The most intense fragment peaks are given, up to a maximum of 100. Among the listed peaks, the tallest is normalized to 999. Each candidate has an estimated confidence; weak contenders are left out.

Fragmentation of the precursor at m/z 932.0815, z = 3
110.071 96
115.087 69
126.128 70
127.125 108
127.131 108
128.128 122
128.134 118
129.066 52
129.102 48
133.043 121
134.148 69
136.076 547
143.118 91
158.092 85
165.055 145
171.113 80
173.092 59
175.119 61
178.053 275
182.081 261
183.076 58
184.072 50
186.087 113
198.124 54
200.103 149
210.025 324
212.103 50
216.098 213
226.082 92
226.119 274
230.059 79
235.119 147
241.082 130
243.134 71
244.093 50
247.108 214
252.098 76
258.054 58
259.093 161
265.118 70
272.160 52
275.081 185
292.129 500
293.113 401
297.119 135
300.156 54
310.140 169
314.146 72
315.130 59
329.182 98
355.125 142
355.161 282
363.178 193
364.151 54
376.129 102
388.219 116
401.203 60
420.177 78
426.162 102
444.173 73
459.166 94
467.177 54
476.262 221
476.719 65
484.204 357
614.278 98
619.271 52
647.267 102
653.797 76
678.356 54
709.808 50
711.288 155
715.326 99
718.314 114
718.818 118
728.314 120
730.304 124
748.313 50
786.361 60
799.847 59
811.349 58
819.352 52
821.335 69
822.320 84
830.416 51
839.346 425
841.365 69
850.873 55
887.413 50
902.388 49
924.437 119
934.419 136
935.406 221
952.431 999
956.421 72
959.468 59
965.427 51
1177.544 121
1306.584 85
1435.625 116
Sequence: C(+57.02)NTTPHQIPQEEYTATGLEENAQY, probability 90%
PTMs: carbamidomethylation on C1; Theoretical neutral mass: 2793.2188 Da; Explained intensity: 58%; Protein match: Titin (Ttn, A2ASS6); Protein positions: 21028-21051; Species: Mus musculus; Specificity: one end was not made by the enzyme
Annotation: b_8 = 952.431; immonium Y = 136.076; y_2-H2O = 292.129; b_7 = 839.346; y_2-NH3 = 293.113; PQEE internal = 484.204; PQE internal = 355.161; y_1 = 182.081; b_8-NH3 = 935.406; PHQI internal = 476.262; PHQ internal = 363.178; b_2 = 275.081; y_2 = 310.140; b_6 = 711.288; b_8-H2O = 934.419; ENA-H2O internal = 297.119; a_1 = 133.043; b_10 = 1177.544; a_8 = 924.437; b_12 2+ isotope = 718.818; b_12 = 1435.625; b_12 2+ = 718.314; PQEEY internal = 647.267; b_3 = 376.129; immonium H = 110.071; b_4-H2O = 459.166; b_11 = 1306.584; b_7-NH3 = 822.320; b_7 2+ = 420.177; b_11 2+ = 653.797; EENA internal = 444.173; NAQ internal = 314.146; b_17-NH3 2+ = 956.421; b_14-H2O 2+ = 841.365; b_7-H2O = 821.335; b_8 2+ = 476.719; TGLE internal = 401.203; ENA internal = 315.130; b_13 2+ = 799.847; b_2-NH3 = 258.054; a_7 = 811.349; y_3-NH3 = 364.151; TTP internal = 300.156; TGL internal = 272.160; b_12-NH3 2+ = 709.808; PQEEYT internal = 748.313

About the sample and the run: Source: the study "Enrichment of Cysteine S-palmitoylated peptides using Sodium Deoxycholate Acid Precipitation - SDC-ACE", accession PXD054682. The study covers Acyrthosiphon pisum and Mus musculus. Enzyme: trypsin. The peptide ions were fragmented by HCD.